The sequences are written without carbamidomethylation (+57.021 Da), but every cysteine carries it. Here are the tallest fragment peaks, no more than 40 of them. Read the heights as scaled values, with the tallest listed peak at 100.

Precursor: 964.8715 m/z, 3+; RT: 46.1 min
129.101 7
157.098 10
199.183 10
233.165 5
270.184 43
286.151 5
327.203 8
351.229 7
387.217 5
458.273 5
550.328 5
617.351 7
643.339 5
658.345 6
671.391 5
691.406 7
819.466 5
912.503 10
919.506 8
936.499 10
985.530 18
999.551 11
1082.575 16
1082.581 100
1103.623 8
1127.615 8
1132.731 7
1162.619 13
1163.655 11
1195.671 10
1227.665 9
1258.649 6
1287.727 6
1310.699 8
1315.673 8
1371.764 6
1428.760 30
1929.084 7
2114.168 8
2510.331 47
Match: GVLLGPNQPVILHMLDIPPAAESLNGVK
P(correct): 90%
Formula: C131H218N34O37S | Theoretical neutral mass: 2891.5943 Da | Precursor mass error: -0.6 ppm | Explained intensity: 51% | Bond coverage: 9 of 27 | Residues whose order the peaks leave open: G1-V2, G5-Q8, P9-L15, P19-E22, S23-K28
Marked peaks: 129.101 = a2 | 157.098 = b2 | 270.184 = b3 | 617.351 = y6 | 985.530 = y10 | 1082.581 = y11 | 1195.671 = y12 | 1310.699 = y13 | 2114.168 = y20 | 2510.331 = y24

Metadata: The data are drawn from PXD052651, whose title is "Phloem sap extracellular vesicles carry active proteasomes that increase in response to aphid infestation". Species: Cucumis melo var. momordica. The enzyme used for digestion was trypsin. The instrument was TripleTOF 5600.